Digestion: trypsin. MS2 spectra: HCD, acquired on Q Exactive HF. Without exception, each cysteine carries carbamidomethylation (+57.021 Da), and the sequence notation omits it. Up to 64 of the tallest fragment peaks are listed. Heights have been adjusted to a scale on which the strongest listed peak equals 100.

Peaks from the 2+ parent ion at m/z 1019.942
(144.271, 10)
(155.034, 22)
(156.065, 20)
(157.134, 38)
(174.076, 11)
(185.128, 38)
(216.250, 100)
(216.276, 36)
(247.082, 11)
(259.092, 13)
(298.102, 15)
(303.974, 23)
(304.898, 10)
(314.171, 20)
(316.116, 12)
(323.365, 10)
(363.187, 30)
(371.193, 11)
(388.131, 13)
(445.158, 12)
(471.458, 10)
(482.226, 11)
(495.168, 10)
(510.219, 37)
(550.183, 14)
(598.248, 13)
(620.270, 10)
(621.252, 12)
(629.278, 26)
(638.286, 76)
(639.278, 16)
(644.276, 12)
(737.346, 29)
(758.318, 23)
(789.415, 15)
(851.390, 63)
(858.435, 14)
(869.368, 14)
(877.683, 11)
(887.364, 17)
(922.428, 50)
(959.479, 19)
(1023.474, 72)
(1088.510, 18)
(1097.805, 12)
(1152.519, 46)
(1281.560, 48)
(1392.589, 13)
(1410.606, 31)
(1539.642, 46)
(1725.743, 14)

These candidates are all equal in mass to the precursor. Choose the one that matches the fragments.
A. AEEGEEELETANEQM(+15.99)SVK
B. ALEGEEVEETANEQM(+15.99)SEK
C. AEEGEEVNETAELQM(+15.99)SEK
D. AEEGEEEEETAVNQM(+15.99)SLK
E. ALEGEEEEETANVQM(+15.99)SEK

E; ALEGEEEEETANVQM(+15.99)SEK. The b and y ions that match come to 6 for A, 10 for B, 3 for C, 0 for D and 17 for E.

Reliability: very high
Assigned peaks: {"638.286": "y5", "1023.474": "y9", "851.390": "y7", "922.428": "y8", "1281.560": "y11", "1539.642": "y13", "1152.519": "y10", "157.134": "a2", "185.128": "b2", "510.219": "y4", "1410.606": "y12", "363.187": "y3", "737.346": "y6", "629.278": "b6", "758.318": "b7", "314.171": "b3", "959.479": "y9-CH4SO", "887.364": "b8", "298.102": "internal EGE-H2O", "858.435": "y8-CH4SO", "259.092": "internal EE", "1392.589": "y12-H2O", "621.252": "y5-NH3", "316.116": "internal EGE", "445.158": "internal EGEE", "371.193": "b4", "482.226": "b5-H2O", "620.270": "y5-H2O"}